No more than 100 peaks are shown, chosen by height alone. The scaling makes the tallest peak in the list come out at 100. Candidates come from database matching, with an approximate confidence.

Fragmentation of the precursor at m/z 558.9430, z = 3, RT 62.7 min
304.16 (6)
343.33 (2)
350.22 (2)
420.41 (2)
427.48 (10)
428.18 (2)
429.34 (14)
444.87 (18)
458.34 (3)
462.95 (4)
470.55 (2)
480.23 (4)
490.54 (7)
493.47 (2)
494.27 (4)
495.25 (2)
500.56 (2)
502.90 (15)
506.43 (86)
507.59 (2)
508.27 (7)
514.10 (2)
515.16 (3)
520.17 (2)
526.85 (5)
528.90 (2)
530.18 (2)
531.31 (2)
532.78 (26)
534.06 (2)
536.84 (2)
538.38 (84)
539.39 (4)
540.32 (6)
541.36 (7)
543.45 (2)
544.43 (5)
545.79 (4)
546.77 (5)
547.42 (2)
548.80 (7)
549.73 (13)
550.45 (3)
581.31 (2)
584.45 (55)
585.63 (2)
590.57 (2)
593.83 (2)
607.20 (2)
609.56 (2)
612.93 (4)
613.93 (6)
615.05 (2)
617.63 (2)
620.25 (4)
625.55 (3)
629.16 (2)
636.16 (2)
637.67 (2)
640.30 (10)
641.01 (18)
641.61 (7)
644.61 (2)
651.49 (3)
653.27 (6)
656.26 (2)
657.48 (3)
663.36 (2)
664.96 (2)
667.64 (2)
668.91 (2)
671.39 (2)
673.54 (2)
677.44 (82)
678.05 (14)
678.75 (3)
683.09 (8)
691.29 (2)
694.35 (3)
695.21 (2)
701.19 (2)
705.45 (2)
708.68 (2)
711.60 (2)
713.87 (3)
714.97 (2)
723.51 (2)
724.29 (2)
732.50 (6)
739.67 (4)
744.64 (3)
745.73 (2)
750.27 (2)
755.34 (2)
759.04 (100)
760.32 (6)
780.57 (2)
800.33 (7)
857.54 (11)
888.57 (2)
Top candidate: GTYWYFPGADELKK (90%)
Theoretical neutral mass: 1673.8090 Da
Precursor mass error: -1.1 ppm
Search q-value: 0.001
Neutral mass: 1673.807 Da
Peak identities:
857.54,y8
429.34,y8++
502.90,y9++
584.45,y10++
677.44,y11++
759.04,y12++
506.43,y12+++
508.27,b4
671.39,b5

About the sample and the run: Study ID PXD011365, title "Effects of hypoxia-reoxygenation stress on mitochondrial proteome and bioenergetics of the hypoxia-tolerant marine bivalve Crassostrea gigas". The sample comes from Magallana gigas. Conditions of this sample: material: gill mitochondria. The proteins underwent trypsin digestion. Which fragmentation method? CID. The fragment scans are low resolution (about ±0.5 m/z).